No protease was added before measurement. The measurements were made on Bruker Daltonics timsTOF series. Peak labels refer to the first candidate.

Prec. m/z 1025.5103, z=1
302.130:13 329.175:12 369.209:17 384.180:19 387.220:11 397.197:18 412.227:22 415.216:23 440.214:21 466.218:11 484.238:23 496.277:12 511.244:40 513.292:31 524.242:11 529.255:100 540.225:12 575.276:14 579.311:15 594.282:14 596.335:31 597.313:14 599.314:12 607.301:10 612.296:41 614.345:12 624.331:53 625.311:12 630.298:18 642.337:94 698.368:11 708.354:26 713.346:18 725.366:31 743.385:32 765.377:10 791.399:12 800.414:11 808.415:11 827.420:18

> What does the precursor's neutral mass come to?
1024.503 Da, from (m/z − 1.00728) × 1.

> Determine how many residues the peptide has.
A total of 9 residues.

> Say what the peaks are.
* 529.255 = b5
* 642.337 = b6
* 624.331 = b6-H2O
* 511.244 = b5-H2O
* 743.385 = b7
* 725.366 = b7-H2O
* 415.216 = b4
* 397.197 = b4-H2O
* 302.130 = b3
* 614.345 = a6
* 625.311 = b6-NH3
* 329.175 = int(NIT)
* 387.220 = a4

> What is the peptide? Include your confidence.
ETAINITTY
Conf.: 99%